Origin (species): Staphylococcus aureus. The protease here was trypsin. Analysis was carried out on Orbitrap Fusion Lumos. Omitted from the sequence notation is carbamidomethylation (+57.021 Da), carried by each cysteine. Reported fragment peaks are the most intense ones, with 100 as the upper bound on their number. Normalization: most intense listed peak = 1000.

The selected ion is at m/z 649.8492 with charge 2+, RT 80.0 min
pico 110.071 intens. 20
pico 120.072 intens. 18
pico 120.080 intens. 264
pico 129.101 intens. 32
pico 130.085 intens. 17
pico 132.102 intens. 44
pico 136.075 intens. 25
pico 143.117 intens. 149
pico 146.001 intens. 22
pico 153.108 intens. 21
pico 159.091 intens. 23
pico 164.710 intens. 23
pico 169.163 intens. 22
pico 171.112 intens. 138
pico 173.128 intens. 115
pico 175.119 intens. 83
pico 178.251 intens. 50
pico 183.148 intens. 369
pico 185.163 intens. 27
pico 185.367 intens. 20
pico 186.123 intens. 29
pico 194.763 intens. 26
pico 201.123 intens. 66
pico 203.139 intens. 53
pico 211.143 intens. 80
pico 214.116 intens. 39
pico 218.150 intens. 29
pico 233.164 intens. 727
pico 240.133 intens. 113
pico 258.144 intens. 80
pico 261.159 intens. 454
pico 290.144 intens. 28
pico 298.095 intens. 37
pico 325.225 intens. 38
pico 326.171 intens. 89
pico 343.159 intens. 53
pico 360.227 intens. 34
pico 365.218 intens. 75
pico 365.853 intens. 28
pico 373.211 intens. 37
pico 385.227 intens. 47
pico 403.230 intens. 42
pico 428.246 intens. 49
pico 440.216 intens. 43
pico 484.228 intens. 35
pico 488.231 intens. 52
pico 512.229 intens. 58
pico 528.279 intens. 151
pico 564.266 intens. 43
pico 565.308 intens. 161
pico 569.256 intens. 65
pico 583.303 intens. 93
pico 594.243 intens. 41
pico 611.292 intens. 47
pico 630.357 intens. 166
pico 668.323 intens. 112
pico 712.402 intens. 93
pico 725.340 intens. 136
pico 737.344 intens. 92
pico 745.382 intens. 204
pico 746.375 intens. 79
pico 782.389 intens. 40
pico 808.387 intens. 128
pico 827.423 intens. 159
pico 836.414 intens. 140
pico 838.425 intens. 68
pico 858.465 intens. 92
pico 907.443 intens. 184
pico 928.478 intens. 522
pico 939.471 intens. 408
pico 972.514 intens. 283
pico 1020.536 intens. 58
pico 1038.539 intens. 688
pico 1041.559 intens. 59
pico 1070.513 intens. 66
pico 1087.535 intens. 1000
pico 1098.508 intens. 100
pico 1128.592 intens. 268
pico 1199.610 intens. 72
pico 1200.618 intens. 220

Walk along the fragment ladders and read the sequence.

The precursor, m/z 649.8492 with charge state 2+, has neutral mass 1297.684 Da.

y ladder (C-terminus first), start = water + proton (19.018):
y1 132.102: +113.084 = L/I
y2 203.139: +71.037 = A
y? 428.246: +225.107 = a gap that could be P + Q
y? 565.308: +137.062 = H
y? 725.340: +160.032 = C(+57.02)
y? 838.425: +113.085 = L/I
y? 939.471: +101.046 = T
y? 1038.539: +99.068 = V
Interval from the last y ion to the full peptide (MH+): 260.15 = a gap that could be F + L/I

The b ladder begins at 1.007 (a proton) and is read from the N-terminus:
b2 261.159: +260.152 = a gap that could be F + L/I
b3 360.227: +99.068 = V
b? 928.478: +568.251 = a gap, not read here

Joining the ladders at b 928.478 and y 428.246: 57.03 = G
Joining the ladders at b 928.478 and y 203.139: 168.08 = a gap that could be A + P

Together the steps give [260.152]VTLCHG[168.08]AL, with each open stretch written as its mass. L is written for L/I.

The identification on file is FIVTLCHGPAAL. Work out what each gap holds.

260.152 = FI (calculated 260.152)
168.08 = PA (calculated 168.090)
Its calculated mass is 1297.685 Da, and the precursor gives 1297.684.

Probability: 0.99
Peak annotations: imm H at 110.071; imm F at 120.080; y1 at 132.102; y2 at 203.139; a2 at 233.164; int. PAA at 240.133; b2 at 261.159; b3 at 360.227; y5 at 428.246; int. TLCH at 512.229; y6 at 565.308; y7 at 725.340; y8 at 838.425; b8 at 928.478; y9 at 939.471; y10-H2O at 1020.536; y10 at 1038.539